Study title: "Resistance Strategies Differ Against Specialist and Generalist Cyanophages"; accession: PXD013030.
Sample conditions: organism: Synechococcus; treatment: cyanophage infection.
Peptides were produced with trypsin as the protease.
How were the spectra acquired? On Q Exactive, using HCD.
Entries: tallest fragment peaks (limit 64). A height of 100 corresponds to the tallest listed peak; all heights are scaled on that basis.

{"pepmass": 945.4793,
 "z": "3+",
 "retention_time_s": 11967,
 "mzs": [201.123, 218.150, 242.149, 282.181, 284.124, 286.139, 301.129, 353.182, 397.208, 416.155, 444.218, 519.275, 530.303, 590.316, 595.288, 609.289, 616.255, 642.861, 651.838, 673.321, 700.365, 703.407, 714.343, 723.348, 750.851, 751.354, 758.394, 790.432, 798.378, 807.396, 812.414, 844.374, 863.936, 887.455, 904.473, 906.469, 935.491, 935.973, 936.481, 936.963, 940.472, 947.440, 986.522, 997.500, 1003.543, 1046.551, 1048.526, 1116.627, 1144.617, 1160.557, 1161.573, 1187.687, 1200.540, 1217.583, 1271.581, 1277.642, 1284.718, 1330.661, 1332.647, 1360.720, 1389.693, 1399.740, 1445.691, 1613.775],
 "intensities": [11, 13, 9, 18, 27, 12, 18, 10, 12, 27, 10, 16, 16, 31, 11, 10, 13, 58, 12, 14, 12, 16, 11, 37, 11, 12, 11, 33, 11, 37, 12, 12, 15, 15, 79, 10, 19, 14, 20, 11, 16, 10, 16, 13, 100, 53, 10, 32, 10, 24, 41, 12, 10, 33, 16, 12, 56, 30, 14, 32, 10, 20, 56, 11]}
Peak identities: 218.150: y2 +AK, 519.275: y5 +SDV, 590.316: y6 +A, 790.432: y8 +SI, 904.473: y9 +N, 1003.543: y10 +V, 1116.627: y11 +I, 1284.718: y13 +PA, 642.861: y13++, 1399.740: y14 +D, 201.123: b2 +LS, 887.455: y9-NH3, 986.522: y10-NH3, 798.378: b8-H2O, 282.181: PAI internal, 284.124: DPA internal, 286.139: GID internal, 397.208: IDPA internal
Putative peptide: LSGE[Carbamidomethyl]ALMGTQGYGIDPAIVNSIASDVAK
Conf.: 10%
Could also be: [Carbamidomethyl]-LSGEALMGTQGYGIDPAIVNSIASDVAK (confidence 10%); LSGEALM[Carbamidomethyl]GTQGYGIDPAIVNSIASDVAK (confidence 10%)
Too few site-determining ions to place the modification firmly.
Precursor neutral mass: 2833.416 Da